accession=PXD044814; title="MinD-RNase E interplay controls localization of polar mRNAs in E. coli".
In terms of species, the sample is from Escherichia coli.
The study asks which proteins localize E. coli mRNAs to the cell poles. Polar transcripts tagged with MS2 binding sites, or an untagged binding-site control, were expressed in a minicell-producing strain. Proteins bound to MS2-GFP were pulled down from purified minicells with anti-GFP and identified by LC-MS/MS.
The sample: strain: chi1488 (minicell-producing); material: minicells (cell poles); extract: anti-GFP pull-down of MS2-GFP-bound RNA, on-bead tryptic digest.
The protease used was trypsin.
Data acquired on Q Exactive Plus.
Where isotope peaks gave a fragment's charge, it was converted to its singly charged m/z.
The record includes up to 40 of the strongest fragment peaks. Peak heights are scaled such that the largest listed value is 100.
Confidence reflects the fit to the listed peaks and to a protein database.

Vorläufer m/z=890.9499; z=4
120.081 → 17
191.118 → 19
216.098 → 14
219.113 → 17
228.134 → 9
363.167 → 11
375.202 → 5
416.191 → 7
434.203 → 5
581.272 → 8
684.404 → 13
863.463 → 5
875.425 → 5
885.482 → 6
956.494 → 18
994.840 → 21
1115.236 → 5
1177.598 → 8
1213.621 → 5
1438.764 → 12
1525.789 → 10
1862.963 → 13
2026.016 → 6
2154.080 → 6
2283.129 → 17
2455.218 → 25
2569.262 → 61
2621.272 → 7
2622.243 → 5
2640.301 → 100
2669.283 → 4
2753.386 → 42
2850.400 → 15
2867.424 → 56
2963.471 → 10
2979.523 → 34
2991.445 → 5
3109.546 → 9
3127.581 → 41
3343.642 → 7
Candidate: AFSQFLNLANTAEQYHSISPKGEAASNPEVIAR
Probability: 99%
PTMs: none | Precursor mass error: +0.3 ppm | Protein: Phosphoenolpyruvate carboxylase (ppc, Q8X743) | Position in protein: 74-106 | Species: Escherichia coli | Measured neutral mass: 3559.770 Da | Order not shown by the fragments: A1-F2, S3-Q4, S17-I18, P20-K21, G22-A25, S26-N27, P28-R33
Annotated peaks: 120.081 (immonium F), 191.118 (a2), 216.098 (int. SQ), 219.113 (b2), 228.134 (int. LN), 363.167 (int. FSQ), 375.202 (int. FLN), 416.191 (b4-18), 434.203 (b4), 581.272 (b5), 684.404 (y6), 863.463 (y17(2+)), 885.482 (y8), 1177.598 (y22(2+)), 1213.621 (y12), 1438.764 (y14), 1525.789 (y15), 1862.963 (y18), 2026.016 (y19), 2154.080 (y20), 2283.129 (y21), 2455.218 (y23), 2569.262 (y24), 2640.301 (y25), 2753.386 (y26), 2850.400 (y27-17), 2867.424 (y27), 2963.471 (y28-17), 3109.546 (y29-18), 3127.581 (y29)